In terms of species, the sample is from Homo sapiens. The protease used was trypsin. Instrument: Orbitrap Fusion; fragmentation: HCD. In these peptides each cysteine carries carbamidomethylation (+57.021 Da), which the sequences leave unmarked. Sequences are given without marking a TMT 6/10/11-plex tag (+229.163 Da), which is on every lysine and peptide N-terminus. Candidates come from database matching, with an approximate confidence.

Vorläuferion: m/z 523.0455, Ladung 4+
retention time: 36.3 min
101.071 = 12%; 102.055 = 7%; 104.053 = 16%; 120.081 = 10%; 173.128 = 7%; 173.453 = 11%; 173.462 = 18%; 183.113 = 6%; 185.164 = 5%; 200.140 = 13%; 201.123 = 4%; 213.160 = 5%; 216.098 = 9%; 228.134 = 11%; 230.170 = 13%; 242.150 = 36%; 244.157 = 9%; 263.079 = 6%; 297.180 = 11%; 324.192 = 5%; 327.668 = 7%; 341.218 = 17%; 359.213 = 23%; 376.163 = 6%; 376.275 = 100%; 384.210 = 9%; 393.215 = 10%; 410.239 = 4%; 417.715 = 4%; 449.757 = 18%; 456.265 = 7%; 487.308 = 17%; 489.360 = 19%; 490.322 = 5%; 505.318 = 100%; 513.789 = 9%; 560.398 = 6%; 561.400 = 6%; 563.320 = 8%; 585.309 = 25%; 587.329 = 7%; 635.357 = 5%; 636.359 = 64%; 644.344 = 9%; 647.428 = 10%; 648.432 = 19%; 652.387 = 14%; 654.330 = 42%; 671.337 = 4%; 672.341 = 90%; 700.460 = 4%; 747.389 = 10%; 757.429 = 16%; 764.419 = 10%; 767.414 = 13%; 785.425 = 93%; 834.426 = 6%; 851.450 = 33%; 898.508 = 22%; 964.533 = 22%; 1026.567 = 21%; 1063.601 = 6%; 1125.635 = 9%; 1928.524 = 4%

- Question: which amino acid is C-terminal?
  Lysine (K)

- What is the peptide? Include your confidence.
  {"EPESILQVLSQMEK": "99%"}

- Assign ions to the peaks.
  [(101.07, "Q immonium"), (102.06, "E immonium"), (104.05, "M immonium"), (173.13, "int(SI-CO)"), (183.11, "int(SI-H2O)"), (185.16, "int(VL-CO)"), (200.14, "int(QV-CO)"), (201.12, "int(SI)"), (213.16, "int(VL)"), (216.10, "int(SQ)"), (228.13, "int(QV)"), (230.17, "tag ion"), (242.15, "int(LQ)"), (244.16, "y2-H2O++"), (341.22, "int(LQV)"), (359.21, "b1+"), (376.28, "y1+"), (417.72, "y5-NH3++"), (456.27, "b2+"), (487.31, "y2-H2O+"), (505.32, "y2+"), (585.31, "b3+"), (587.33, "y8-H2O++"), (636.36, "y3+"), (644.34, "a4+"), (654.33, "b4-H2O+"), (672.34, "b4+"), (747.39, "y4-NH3+"), (757.43, "a5+"), (764.42, "y4+"), (767.41, "b5-H2O+"), (785.43, "b5+"), (834.43, "y5-NH3+"), (851.45, "y5+"), (898.51, "b6+"), (964.53, "y6+"), (1026.57, "b7+"), (1063.60, "y7+"), (1125.64, "b8+")]

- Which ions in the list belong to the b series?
  b1, b2, b3, b4, b5, b6, b7 and b8.